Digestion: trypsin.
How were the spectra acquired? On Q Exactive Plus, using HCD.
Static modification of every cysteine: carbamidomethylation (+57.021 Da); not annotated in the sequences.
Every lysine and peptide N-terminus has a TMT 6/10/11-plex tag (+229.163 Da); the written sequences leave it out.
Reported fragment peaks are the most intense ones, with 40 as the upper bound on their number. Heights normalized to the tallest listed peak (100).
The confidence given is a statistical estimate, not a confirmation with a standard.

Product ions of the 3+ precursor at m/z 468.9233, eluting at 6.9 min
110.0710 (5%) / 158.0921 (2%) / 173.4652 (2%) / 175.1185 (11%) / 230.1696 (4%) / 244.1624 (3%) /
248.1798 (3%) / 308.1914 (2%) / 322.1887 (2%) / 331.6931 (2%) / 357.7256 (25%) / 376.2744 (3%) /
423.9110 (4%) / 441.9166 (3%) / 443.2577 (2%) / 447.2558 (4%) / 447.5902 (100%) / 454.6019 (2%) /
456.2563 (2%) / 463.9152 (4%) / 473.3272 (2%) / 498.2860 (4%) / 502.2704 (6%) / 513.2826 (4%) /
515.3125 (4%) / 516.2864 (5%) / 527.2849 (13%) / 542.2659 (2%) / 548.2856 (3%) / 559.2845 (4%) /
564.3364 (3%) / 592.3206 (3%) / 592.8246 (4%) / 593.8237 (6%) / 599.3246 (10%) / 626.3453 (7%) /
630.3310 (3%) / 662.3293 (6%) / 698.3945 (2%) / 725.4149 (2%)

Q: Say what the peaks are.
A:
y1: 175.1185
y4: 516.2864
b2: 515.3125
b3++: 322.1887
b7++: 559.2845
y1-NH3: 158.0921
y5-CH4SO: 599.3246
y6-CH4SO: 698.3945
b2-NH3: 498.2860
b3-NH3: 626.3453
b4-NH3: 725.4149
prec-CH4SO+++: 447.5902
tag ion: 230.1696

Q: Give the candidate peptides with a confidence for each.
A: REQVM[Oxidation]NNIR (confident, 99%)

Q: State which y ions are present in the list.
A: y1 and y4.